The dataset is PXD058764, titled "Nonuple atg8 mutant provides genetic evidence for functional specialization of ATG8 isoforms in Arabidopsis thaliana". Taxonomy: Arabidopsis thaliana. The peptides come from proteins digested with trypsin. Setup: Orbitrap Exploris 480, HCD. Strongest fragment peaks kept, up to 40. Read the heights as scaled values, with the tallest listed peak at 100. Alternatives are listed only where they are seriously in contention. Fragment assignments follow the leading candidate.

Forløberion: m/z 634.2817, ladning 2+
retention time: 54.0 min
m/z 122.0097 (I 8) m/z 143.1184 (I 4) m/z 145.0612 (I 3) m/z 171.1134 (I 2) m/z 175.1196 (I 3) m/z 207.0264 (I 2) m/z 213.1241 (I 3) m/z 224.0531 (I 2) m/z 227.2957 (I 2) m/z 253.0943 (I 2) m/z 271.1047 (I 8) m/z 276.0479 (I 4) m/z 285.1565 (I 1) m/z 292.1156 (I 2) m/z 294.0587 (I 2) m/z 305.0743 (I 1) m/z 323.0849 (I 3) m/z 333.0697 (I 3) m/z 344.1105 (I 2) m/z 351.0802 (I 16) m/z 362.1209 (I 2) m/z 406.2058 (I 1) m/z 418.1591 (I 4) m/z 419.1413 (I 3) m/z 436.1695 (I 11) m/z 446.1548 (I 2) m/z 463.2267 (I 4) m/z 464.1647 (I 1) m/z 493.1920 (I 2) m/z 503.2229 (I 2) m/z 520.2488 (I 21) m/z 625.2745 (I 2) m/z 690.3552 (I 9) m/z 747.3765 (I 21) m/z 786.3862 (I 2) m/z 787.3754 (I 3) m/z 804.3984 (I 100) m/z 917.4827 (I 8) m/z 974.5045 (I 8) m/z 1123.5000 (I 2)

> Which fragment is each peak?
175.1196: y1 +R; 406.2058: y4 +GSS; 463.2267: y5 +G; 520.2488: y6 +G; 690.3552: y8 +GI; 747.3765: y9 +G; 804.3984: y10 +G; 917.4827: y11 +I; 974.5045: y12 +G; 1123.5000: y13 +C[Methylthio]; 145.0612: b2 +GS; 294.0587: b3 +C[Methylthio]; 351.0802: b4 +G; 464.1647: b5 +I; 503.2229: y6-NH3; 786.3862: y10-H2O; 787.3754: y10-NH3; 276.0479: b3-H2O; 333.0697: b4-H2O; 446.1548: b5-H2O; 323.0849: a4; 436.1695: a5; 625.2745: parent-H2O(2+); 143.1184: GI-CO internal; 171.1134: GI internal; 207.0264: C[Methylthio]G internal; 285.1565: GIGG internal

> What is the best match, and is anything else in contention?
GSC[Methylthio]GIGGGIGGGSSR, almost certain